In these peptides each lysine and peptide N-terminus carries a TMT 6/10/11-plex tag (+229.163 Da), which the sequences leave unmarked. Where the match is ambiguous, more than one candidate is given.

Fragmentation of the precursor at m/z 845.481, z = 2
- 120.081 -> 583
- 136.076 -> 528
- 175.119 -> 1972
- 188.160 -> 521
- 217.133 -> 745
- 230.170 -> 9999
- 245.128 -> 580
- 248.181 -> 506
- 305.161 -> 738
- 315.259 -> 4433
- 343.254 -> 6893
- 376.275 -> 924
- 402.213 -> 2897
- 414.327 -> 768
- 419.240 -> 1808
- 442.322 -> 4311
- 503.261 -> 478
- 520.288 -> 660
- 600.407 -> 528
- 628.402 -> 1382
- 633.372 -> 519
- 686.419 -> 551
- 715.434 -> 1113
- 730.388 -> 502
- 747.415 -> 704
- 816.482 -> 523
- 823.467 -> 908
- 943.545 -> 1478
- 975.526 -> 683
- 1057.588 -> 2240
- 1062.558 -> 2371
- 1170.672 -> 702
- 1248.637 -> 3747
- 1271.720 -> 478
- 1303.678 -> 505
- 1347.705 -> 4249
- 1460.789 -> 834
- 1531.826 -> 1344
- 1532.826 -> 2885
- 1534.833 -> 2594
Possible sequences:
#1 IVWSEVNLTPFR, secure, 99%
Modifications: only the fixed ones
Monoisotopic mass: 1688.9453 Da
Source protein: RNA helicase (DmRH5, Q8MZI3)
Organism: Drosophila melanogaster
Precursor neutral mass: 1688.947 Da
Fragment annotation:
  120.081 immonium F
  175.119 y1
  217.133 int(PF-28)
  230.170 cleaved tag
  245.128 int(PF)
  305.161 y2-17
  315.259 a1
  343.254 b1
  402.213 y3-17
  414.327 a2
  419.240 y3
  442.322 b2
  503.261 y4-17
  520.288 y4
  600.407 a3
  628.402 b3
  633.372 y5
  715.434 b4
  730.388 y6-17
  747.415 y6
  943.545 b6
  975.526 y8
  1057.588 b7
  1062.558 y9
  1170.672 b8
  1248.637 y10
  1271.720 b9
  1347.705 y11

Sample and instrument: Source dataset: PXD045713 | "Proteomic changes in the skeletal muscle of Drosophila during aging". The sample originates from Drosophila melanogaster. The peptides result from digestion with trypsin. Setup: Orbitrap Fusion, HCD.